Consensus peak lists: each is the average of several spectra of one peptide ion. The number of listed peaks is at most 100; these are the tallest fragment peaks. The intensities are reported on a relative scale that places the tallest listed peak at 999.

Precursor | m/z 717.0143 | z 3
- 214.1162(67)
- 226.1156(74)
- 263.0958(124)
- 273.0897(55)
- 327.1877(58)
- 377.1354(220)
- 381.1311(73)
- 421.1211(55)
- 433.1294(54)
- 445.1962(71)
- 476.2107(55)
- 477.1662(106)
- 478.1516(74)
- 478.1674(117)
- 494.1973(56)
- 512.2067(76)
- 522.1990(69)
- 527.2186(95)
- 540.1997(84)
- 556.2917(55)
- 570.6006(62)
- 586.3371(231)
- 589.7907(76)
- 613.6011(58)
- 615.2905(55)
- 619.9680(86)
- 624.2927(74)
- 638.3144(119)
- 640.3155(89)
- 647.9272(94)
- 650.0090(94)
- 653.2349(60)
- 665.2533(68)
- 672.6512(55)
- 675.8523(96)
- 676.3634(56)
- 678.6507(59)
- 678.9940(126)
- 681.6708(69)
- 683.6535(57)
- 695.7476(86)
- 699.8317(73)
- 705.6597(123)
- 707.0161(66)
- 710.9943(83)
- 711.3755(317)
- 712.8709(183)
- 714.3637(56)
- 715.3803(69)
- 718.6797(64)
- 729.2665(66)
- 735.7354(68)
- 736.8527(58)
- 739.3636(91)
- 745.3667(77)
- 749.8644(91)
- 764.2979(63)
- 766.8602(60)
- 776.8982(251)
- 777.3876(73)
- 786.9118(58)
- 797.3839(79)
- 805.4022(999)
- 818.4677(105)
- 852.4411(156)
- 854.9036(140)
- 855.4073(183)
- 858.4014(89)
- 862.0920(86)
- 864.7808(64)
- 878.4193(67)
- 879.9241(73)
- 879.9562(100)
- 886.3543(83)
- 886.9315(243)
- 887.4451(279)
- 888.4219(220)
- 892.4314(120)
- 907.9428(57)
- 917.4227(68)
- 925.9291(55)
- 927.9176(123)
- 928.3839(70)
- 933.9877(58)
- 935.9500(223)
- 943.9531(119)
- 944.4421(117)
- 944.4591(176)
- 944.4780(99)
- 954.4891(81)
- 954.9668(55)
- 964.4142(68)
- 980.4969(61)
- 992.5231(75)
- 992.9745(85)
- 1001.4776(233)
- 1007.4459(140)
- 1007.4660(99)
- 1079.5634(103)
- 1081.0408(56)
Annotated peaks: [(805.4022, "y14++"), (711.3755, "y12++"), (887.4451, "y15++ 13C"), (776.8982, "y13++"), (886.9315, "y15++"), (1001.4776, "y17++"), (586.3371, "y4"), (377.1354, "b3"), (944.4591, "y16++ 13C"), (852.4411, "y6"), (263.0958, "b2"), (943.9531, "y16++"), (944.4421, "b16-H2O++"), (1079.5634, "y8"), (675.8523, "y11++"), (540.1997, "b4"), (710.9943, "prec-H2O+++"), (512.2067, "a4"), (777.3876, "y13++ 13C"), (715.3803, "y5"), (522.1990, "b4-H2O"), (878.4193, "y15-NH3++"), (980.4969, "y7"), (676.3634, "y11++ 13C")]
Assignment: FN[Deamidated]NYGMASALVQHEWRPK
How sure: more likely than not, 75%
Competing matches: FNN[Deamidated]YGMASALVQHEWRPK - less likely, 25%
Same sequence; the site is what is uncertain.
Species: Zea mays

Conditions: The sample was taken from Zea mays. Fragmented by CID.